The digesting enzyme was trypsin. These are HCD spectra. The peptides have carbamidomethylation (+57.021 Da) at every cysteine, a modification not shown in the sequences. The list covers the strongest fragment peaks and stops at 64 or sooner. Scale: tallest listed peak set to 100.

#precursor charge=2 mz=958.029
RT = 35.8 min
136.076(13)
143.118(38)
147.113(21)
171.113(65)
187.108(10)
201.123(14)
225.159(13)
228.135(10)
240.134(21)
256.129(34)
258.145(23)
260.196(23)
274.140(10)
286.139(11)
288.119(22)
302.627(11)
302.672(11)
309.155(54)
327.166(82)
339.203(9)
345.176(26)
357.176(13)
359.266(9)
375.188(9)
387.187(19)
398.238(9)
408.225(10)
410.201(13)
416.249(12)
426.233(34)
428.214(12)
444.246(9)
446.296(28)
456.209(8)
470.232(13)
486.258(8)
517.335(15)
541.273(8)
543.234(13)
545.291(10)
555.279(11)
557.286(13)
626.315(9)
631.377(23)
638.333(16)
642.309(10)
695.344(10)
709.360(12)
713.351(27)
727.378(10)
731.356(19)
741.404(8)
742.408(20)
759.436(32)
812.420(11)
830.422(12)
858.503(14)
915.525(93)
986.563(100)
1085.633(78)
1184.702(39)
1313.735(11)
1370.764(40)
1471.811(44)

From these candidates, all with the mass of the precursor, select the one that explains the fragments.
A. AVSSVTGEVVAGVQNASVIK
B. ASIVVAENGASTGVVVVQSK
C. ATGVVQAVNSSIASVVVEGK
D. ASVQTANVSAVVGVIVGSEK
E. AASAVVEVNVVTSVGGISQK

Final answer: A, AVSSVTGEVVAGVQNASVIK. The b and y ion matches total 22 for A, 1 for B, 1 for C, 2 for D and 1 for E.

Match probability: 0.99
Peak labels:
143.118: a2+
147.113: y1+
171.113: b2+
187.108: int VS
201.123: int VT
228.135: int VQ
240.134: b3-H2O+
256.129: int VSS-H2O
258.145: b3+
260.196: y2+
274.140: int VSS
286.139: int GEV
288.119: int TGE
327.166: b4-H2O+
345.176: b4+
359.266: y3+
375.188: int SSVT
387.187: int VTGE
416.249: a5+
426.233: b5-H2O+
444.246: b5+
446.296: y4+
517.335: y5+
545.291: b6+
631.377: y6+
713.351: b8-H2O+
731.356: b8+
742.408: y7-NH3+
759.436: y7+
812.420: b9-H2O+
830.422: b9+
858.503: y8+
915.525: y9+
986.563: y10+
1085.633: y11+
1184.702: y12+
1313.735: y13+
1370.764: y14+
1471.811: y15+